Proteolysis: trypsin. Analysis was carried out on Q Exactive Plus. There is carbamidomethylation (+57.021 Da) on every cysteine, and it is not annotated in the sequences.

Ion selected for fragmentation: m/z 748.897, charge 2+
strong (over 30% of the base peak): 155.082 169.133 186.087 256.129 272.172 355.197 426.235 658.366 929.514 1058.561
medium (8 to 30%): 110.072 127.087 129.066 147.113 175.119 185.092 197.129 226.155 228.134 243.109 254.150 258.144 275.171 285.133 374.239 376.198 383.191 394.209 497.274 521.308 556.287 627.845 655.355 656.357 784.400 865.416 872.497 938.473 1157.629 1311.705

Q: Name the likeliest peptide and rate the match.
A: GQGPVEGTIHFVQK (0.99)

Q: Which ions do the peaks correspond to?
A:
ion	m/z
b2	186.087
y9	1058.561
y8	929.514
y5	658.366
y2-NH3	258.144
y4	521.308
y1	147.113
imm H	110.072
y2	275.171
int GPV	254.150
y3	374.239
b3	243.109
y12 2+	656.357
y12	1311.705
y10	1157.629
int GPVE	383.191
y11 2+	627.845
y7	872.497

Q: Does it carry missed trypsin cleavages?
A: None were missed.

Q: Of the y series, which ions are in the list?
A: y1, y2, y3, y4, y5, y7, y8, y9, y10, y11 and y12.

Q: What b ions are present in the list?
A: b2 and b3.

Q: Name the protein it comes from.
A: Superoxide dismutase [Cu-Zn] (SOD1, Q8WNN6), residues 11 to 24 (shared; other genes: 4).